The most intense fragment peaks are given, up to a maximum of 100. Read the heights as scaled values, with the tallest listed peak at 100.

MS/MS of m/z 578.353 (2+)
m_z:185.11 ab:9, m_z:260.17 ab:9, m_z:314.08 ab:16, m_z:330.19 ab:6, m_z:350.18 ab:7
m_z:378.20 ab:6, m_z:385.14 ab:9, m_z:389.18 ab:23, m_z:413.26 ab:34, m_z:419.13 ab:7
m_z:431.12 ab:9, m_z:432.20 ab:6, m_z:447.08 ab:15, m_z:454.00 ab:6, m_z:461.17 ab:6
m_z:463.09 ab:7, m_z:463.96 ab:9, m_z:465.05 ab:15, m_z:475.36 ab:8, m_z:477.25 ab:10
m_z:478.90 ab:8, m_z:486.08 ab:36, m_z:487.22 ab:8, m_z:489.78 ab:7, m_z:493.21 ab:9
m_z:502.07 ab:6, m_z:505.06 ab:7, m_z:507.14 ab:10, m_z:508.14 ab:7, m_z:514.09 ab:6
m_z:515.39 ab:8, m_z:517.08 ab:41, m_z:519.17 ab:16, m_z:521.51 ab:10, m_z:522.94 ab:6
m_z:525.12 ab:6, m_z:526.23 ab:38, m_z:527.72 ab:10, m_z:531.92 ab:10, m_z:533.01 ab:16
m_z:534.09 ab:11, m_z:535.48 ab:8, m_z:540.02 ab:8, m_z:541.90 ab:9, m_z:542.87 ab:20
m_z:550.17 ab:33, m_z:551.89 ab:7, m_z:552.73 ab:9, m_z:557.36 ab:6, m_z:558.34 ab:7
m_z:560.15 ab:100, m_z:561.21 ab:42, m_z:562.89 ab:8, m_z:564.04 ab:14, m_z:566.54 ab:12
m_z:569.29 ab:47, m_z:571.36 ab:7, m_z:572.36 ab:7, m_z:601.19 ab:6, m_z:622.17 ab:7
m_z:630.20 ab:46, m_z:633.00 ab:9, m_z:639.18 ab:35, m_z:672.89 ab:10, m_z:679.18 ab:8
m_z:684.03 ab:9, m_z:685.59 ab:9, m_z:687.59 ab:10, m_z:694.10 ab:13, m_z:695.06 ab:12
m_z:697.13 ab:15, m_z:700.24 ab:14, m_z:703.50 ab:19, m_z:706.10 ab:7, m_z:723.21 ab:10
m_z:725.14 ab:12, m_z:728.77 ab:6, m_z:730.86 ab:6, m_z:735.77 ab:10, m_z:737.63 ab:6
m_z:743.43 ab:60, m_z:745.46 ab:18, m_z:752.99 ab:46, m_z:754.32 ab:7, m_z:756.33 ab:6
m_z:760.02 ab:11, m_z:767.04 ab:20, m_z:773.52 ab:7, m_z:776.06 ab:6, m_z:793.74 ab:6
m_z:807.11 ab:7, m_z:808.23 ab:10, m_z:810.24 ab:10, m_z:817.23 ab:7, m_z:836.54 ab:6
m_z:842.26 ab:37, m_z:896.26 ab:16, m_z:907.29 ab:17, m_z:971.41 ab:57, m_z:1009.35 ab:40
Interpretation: AIEVILQELK
Posterior probability: 99%
Theoretical neutral mass: 1154.6911 Da | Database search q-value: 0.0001 | Residues whose order the peaks leave open: none
Assigned peaks:
185.11 b2
260.17 y2
314.08 b3
385.14 a4
389.18 y3
413.26 b4
486.08 y8^2
517.08 y4
526.23 b5
542.87 y9^2
569.29 precursor-H2O^2
630.20 y5
639.18 b6
743.43 y6
842.26 y7
896.26 b8
971.41 y8
1009.35 b9

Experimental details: Peptides were produced with trypsin as the protease. The peptide ions were fragmented by CID; the mass spectrometer was Orbitrap Fusion Lumos. Fragment m/z values are accurate only to about 0.5.